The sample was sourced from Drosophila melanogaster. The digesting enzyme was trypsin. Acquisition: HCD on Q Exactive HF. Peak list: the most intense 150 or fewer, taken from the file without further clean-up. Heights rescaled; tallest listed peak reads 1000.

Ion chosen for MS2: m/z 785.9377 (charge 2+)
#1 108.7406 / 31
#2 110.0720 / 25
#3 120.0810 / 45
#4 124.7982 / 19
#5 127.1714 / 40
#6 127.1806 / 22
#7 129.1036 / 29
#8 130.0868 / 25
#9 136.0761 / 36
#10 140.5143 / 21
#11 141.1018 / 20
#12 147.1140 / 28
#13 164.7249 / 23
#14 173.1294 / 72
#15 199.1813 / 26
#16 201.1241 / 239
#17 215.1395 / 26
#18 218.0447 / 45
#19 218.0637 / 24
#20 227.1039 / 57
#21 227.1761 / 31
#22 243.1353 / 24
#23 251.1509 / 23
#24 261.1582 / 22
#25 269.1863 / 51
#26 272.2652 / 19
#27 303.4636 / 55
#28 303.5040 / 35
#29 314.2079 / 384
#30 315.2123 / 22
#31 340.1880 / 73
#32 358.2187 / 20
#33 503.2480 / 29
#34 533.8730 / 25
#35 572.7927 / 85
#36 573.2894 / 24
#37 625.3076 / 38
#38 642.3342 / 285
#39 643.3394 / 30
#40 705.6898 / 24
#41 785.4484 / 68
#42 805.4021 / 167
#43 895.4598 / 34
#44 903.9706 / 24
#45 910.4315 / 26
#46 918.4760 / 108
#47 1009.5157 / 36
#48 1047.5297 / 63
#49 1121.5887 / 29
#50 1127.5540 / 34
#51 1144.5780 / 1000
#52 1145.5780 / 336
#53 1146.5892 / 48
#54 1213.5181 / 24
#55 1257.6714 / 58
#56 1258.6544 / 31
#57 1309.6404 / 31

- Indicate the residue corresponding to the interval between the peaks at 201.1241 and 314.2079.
  Gap of 113.0838 observed, consistent with residue mass 113.0841 for leucine or isoleucine (L/I).

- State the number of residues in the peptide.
  It contains 13 residues.

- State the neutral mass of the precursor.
  It comes to 1569.861 Da, via (m/z − 1.00728) × 2.

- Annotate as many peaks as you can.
  642.3342 y5; 805.4021 y6 +Y; 918.4760 y7 +L; 1047.5297 y8 +E; 1144.5780 y9 +P; 572.7927 y9^2; 1257.6714 y10 +L; 201.1241 b2 +SL; 314.2079 b3 +L; 625.3076 y5-17; 1127.5540 y9-17; 173.1294 a2; 199.1813 internal LL-28; 215.1395 internal EL-28; 227.1039 internal PE; 227.1761 internal LL; 243.1353 internal EL; 340.1880 internal LPE; 503.2480 internal PELY; 136.0761 imm Y; 315.2123 b3 isotope; 573.2894 y9^2 isotope; 643.3394 y5 isotope; 1145.5780 y9 isotope; 1146.5892 y9 2nd isotope

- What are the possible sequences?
  SLLLPELYPNQQR
Confidence: 90%
Alternatives: none found

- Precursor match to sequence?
  The m/z should be 785.9330 in theory, so the error is +6.0 ppm.

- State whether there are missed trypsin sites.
  Missed cleavages: none.

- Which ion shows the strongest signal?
  m/z: 1144.5780 | Ion: y9 | Description: the last 9 residues (PELYPNQQR), charge 1+